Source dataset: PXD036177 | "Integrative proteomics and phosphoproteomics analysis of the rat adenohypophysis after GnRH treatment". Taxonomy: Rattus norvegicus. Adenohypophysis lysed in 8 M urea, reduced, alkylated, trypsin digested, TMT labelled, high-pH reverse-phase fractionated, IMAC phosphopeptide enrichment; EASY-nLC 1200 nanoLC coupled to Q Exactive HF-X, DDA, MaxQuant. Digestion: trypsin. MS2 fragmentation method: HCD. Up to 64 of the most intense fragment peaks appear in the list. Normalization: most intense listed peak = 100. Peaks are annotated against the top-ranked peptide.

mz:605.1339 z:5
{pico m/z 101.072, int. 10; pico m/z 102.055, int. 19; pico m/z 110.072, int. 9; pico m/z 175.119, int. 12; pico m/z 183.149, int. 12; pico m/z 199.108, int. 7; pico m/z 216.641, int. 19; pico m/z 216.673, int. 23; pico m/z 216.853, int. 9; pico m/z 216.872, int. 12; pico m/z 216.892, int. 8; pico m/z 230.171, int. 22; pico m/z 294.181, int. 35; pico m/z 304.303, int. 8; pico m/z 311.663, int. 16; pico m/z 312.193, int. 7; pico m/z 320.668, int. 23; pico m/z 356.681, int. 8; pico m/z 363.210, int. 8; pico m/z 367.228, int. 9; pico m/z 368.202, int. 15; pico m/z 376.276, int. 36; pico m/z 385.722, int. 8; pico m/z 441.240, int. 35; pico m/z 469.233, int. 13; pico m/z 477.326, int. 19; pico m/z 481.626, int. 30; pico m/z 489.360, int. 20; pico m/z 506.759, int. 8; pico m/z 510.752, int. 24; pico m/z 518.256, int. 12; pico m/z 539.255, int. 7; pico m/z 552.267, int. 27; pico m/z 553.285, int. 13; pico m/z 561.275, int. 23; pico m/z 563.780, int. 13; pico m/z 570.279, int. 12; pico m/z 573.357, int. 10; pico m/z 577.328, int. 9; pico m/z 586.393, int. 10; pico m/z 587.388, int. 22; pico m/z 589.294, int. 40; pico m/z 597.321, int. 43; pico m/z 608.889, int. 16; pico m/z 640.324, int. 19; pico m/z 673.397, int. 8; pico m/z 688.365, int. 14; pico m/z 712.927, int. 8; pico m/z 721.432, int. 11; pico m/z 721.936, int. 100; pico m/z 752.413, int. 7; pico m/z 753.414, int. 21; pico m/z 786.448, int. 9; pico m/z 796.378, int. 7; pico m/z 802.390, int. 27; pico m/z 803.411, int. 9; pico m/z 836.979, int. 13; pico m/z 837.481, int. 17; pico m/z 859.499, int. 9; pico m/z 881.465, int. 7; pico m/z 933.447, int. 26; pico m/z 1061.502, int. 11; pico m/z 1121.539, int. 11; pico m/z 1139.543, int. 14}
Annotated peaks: 376.276 = y1; 477.326 = y2; 859.499 = y6; 608.889 = y7++; 673.397 = y8++; 721.936 = y9++; 481.626 = y9+++; 786.448 = y10++; 836.979 = y11++; 367.228 = b1; 597.321 = b3; 469.233 = b6++; 1139.543 = b8; 570.279 = b8++; 712.927 = y9-H2O++; 510.752 = b7-H2O++; 1121.539 = b8-H2O; 561.275 = b8-H2O++; 294.181 = int TPL-H2O; 312.193 = int TPL; 102.055 = Imm-E; 110.072 = Imm-H; 230.171 = cleaved tag; 837.481 = y11++ isotope
Best match: (+229.16)-HTEPNETTPLTEPEK(+229.16)GPVETK(+229.16)
Confidence: high
Modifications: a TMT 6/10/11-plex tag on the N-terminus, a TMT 6/10/11-plex tag on K15 and a TMT 6/10/11-plex tag on K21
Formula: C124[13C]12H220N29[15N]3O44
Theoretical neutral mass: 3020.6275 Da
Mass error: +1.9 ppm
Explained intensity: 46%
Organism: Rattus norvegicus
Observed mass: 3020.633 Da
Order taken from the database: T2-E3, P4-E6, P9-L10, G16-E19
Further peaks fit a co-eluting peptide: (+229.16)-DHASIQMNVAEVDR [z=3] - 175.119 = y1; 518.256 = y4; 589.294 = y5; 640.324 = b4; 688.365 = y6; 753.414 = b5; 881.465 = b6; 933.447 = y8; 1061.502 = y9